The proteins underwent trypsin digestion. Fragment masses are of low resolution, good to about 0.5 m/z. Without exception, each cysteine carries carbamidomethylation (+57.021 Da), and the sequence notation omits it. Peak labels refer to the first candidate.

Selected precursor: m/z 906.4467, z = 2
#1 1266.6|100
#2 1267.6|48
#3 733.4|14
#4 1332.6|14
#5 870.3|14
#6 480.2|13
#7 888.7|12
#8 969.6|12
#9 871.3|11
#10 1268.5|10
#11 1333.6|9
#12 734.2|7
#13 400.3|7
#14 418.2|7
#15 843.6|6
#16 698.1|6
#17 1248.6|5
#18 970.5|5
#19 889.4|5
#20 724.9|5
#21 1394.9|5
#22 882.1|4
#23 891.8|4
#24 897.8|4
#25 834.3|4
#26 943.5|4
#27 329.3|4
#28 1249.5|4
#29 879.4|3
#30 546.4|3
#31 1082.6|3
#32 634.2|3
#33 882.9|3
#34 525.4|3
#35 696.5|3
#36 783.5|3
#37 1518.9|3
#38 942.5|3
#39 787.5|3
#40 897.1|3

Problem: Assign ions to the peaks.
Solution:
y(3) +WFK: 480.2
y(5) +TD: 696.5
y(6) +S: 783.5
y(7) +S: 870.3
y(8) +V: 969.6
y(9) +L: 1082.6
y(11) +PS: 1266.6
y(11)++: 634.2
y(12) +K: 1394.9
y(12)++: 698.1
y(13)++ +A: 733.4
b(5): 418.2
b(6) +K: 546.4
b(9) +PSL: 843.6
b(10) +V: 942.5
b(14): 1332.6
b(15) +W: 1518.9
y(11)-H2O: 1248.6
b(4)-H2O: 329.3
b(5)-H2O: 400.3
y(8) M+1: 970.5
y(11)-H2O M+1: 1249.5
y(11) M+1: 1267.6
b(14) M+1: 1333.6

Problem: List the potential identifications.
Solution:
  SGSDAKPSLVSSTDWFK, probability 0.99

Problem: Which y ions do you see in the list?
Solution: y3, y5, y6, y7, y8, y9, y11, y12 and y13.

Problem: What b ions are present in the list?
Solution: b5, b6, b9, b10, b14 and b15.

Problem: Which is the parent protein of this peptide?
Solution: glucan endo-1,3-beta-D-glucosidase (M408DRAFT_328467, A0A0C2XM67), residues 242 to 258.

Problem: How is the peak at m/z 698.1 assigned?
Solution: What appears at m/z 698.1 is y(12)++, namely the last 12 residues (KPSLVSSTDWFK), charge 2+.